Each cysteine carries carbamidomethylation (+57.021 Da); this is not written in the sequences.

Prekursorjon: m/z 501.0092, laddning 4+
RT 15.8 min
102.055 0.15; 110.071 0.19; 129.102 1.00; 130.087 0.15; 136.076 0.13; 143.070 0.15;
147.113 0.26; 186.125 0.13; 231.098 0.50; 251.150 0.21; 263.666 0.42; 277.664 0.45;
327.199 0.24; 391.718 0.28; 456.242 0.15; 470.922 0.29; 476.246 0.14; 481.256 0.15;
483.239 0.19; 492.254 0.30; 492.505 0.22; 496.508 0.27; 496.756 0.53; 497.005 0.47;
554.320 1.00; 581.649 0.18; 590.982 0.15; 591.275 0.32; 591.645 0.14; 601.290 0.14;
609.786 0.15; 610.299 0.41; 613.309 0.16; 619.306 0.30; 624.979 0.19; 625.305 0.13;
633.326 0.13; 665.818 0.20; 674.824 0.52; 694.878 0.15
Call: LRFHVEEEGKGKDASGNK
Reliability: 0.99
Modifications: none
Elemental formula: C85H137N27O29
Theoretical neutral mass: 2000.0076 Da
Error: +0.1 ppm
Intensity explained: 69%
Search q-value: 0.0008
Protein's organism: Homo sapiens
Observed mass: 2000.008 Da
Peak assignments: 102.055 is imm E | 110.071 is imm H | 129.102 is y1-H2O | 130.087 is y1-NH3 | 147.113 is y1 | 186.125 is internal-GK | 277.664 is b4^2 | 327.199 is b5^2 | 391.718 is b6^2 | 456.242 is b7^2 | 470.922 is b12^3 | 476.246 is y5 | 481.256 is y10^2 | 483.239 is y14^3 | 496.508 is prec-H2O^4 | 496.756 is prec-NH3^4 | 497.005 is prec-NH3^4+i | 554.320 is b4 | 591.275 is y6 | 601.290 is y12-H2O^2 | 610.299 is y12^2 | 633.326 is b11-NH3^2 | 665.818 is y13-H2O^2 | 674.824 is y13^2

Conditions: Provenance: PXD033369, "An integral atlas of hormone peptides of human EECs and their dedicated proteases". The biological material was derived from Homo sapiens. Human ileum-derived organoids with doxycycline-inducible NEUROG3 were differentiated into enteroendocrine cells to study prohormone processing. CRISPR-Cas9 knockouts of hormone-processing proteases (PCSK1, PCSK2, PCSK1/PCSK2, CPE, CPB1 and others) were compared with parental and wild-type sibling clones by peptidomics of intracellular lysates and stimulated secretomes, in technical triplicates. Lysates: urea lysis, methanol/chloroform peptide extraction; supernatants acidified. Reduction/alkylation, Oasis HLB SPE. Nano-LC C18 (Poroshell 50 cm), 95 min gradient, Orbitrap Exploris 480 DDA, stepped HCD. Enzyme field: none; sample not digested. Note that the instrument was Orbitrap Exploris 480.